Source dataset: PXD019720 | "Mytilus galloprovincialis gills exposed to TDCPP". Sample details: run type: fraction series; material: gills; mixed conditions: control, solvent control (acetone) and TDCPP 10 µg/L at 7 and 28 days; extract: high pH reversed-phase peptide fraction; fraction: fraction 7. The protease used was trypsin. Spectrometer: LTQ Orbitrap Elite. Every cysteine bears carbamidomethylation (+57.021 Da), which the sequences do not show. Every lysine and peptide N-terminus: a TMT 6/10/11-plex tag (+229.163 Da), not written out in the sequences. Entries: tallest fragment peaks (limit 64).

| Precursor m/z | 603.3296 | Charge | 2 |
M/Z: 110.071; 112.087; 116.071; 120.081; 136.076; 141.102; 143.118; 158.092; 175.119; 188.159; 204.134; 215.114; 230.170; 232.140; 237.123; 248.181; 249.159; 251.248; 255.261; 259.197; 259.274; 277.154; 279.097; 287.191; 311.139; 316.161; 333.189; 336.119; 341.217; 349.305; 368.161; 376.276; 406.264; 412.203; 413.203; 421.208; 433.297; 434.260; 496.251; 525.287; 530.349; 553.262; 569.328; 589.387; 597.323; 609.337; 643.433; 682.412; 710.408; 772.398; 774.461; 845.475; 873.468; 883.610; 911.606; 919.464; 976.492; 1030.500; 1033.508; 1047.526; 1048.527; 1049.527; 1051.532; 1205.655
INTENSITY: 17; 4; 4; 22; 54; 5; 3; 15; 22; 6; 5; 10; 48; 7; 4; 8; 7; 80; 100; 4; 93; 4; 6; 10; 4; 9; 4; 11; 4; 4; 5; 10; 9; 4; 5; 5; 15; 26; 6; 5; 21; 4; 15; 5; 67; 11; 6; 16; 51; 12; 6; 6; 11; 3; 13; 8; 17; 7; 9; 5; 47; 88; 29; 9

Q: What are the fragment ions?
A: 175.119 is y1, 232.140 is y2, 333.189 is y3, 496.251 is y4, 609.337 is y5, 772.398 is y6, 919.464 is y7, 287.191 is b1, 434.260 is b2, 597.323 is b3, 710.408 is b4, 873.468 is b5, 158.092 is y1-NH3, 215.114 is y2-NH3, 316.161 is y3-NH3, 259.197 is a1, 406.264 is a2, 569.328 is a3, 682.412 is a4, 845.475 is a5, 1205.655 is precursor, 112.087 is immonium R-NH3, 120.081 is immonium F, 136.076 is immonium Y, 230.170 is tag ion

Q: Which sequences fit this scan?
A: GFYLYTGR
Assignment confidence: 0.99

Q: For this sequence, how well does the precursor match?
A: The m/z should be 603.3295 in theory, so the error is +0.2 ppm.